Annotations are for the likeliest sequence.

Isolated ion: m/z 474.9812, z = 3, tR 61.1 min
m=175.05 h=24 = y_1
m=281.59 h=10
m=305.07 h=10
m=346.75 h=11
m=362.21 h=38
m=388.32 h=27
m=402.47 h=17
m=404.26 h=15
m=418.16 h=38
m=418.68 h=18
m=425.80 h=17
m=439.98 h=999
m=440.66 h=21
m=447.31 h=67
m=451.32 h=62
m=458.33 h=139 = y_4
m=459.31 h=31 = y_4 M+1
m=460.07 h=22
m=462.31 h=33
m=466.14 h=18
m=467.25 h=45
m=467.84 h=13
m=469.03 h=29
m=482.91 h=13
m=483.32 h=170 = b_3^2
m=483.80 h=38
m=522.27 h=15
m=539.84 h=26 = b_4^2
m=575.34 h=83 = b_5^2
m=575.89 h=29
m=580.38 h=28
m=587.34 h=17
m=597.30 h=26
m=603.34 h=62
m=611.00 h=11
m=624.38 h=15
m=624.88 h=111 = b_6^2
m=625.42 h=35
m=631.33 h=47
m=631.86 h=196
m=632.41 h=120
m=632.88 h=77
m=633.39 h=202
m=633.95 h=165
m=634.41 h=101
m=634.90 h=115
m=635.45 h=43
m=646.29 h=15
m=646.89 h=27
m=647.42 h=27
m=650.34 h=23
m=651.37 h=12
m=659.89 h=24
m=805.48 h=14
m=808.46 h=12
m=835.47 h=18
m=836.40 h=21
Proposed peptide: (tmtpro)-K(tmtpro)LDLAVR
Match probability: 90%
Molecular formula: C52[13C]14H117N13[15N]4O16
Precursor mass error: +0.2 ppm
Explained intensity: 16%
Backbone bonds with an ion: 4 of 6
Protein: Lipid II isoglutaminyl synthase (glutamine-hydrolyzing) subunit MurT (murT, A0A291Q1J9)
Position in protein: 362-368
Organism: Streptomyces formicae
Observed mass: 1421.922 Da

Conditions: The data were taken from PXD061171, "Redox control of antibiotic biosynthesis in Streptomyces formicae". Organism(s): Streptomyces formicae. Sample conditions: material: whole-cell biomass; medium: SFM agar; time: 5 days growth. Peptides were produced with trypsin as the protease. The instrument in this experiment was Orbitrap Eclipse; ions were fragmented by CID. Fragment masses are of low resolution, good to about 0.5 m/z.